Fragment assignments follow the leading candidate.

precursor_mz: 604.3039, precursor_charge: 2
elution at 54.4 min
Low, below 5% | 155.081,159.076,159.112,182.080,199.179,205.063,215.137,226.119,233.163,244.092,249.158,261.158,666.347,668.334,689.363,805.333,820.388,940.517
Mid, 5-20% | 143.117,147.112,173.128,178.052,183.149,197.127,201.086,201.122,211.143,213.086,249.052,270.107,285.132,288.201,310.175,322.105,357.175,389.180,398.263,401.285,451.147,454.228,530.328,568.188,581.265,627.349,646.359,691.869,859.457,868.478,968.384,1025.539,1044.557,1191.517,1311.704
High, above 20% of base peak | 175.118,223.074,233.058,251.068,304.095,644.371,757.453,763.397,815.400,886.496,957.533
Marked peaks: 175.118 -> y_1; 288.201 -> y_2; 401.285 -> y_3; 530.328 -> y_4; 644.371 -> y_5; 757.453 -> y_6; 886.496 -> y_7; 957.533 -> y_8; 1044.557 -> y_9; 251.068 -> b_2; 322.105 -> b_3; 451.147 -> b_4; 627.349 -> y_5-NH3; 868.478 -> y_7-H2O; 233.058 -> b_2-H2O; 304.095 -> b_3-H2O; 223.074 -> a_2; 159.076 -> internal SA; 201.086 -> internal AE; 244.092 -> internal NE; 357.175 -> internal EIN
Best candidate: M[+31.9898]SAEINEIIR (probable)
Modified residues: dioxidation on M1
Formula: C49H86N14O19S
Calculated mass: 1206.5914 Da
Intensity explained: 67%
Cleavages seen: 9 of 9
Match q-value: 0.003
Species: Homo sapiens
Precursor neutral mass: 1206.593 Da
Residues the ladder does not order: none

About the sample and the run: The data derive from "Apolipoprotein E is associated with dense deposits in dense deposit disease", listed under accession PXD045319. Taxonomy: Homo sapiens. Proteolysis: trypsin.